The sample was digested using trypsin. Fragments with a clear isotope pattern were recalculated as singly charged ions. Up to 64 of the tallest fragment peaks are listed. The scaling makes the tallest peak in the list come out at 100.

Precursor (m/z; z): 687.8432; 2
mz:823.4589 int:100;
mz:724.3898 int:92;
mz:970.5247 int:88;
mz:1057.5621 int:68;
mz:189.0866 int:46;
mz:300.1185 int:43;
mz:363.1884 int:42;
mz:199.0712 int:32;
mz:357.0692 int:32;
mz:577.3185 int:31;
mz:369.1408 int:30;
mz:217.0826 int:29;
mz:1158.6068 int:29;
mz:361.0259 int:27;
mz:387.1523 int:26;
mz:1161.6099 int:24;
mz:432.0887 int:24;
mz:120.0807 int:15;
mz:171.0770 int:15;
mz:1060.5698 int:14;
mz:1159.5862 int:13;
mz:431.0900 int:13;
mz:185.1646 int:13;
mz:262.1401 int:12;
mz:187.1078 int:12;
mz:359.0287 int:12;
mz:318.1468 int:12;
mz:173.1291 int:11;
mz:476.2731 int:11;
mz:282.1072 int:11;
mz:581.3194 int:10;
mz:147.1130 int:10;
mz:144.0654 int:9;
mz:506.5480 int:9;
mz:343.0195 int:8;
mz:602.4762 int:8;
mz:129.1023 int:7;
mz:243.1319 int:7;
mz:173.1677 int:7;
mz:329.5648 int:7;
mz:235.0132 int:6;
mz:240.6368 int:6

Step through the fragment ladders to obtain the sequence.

The precursor m/z of 687.8432 at charge 2+ translates to a neutral mass of 1373.672 Da.

y series, read from the C-terminus, starting from water plus a proton (19.018):
y1 147.1130: +128.0952 = K
y2 262.1401: +115.0271 = D
y3 363.1884: +101.0483 = T
y4 476.2731: +113.0847 = L/I
y5 577.3185: +101.0454 = T
y6 724.3898: +147.0713 = F
y7 823.4589: +99.0691 = V
y8 970.5247: +147.0658 = F
y9 1057.5621: +87.0374 = S
y10 1158.6068: +101.0447 = T
MH+ minus the last y ion: 216.07 = tentatively D + T, or E + S, order unknown

That gives {216.07}TSFVFTLTDK; these steps do not settle the rest. L = Leu or Ile.

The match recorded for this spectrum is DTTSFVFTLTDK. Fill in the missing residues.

The gap of 216.07 is DT, calculated 216.075.
Calculated mass 1373.671 Da; observed 1373.672 Da.

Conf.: almost certain, 99%
Assigned peaks:
823.4589 → y7+
724.3898 → y6+
970.5247 → y8+
1057.5621 → y9+
189.0866 → a2+
300.1185 → b3-H2O+
363.1884 → y3+
199.0712 → b2-H2O+
577.3185 → y5+
217.0826 → b2+
1158.6068 → y10+
387.1523 → b4-H2O+
120.0807 → imm F
262.1401 → y2+
476.2731 → y4+
147.1130 → y1+
129.1023 → y1-H2O+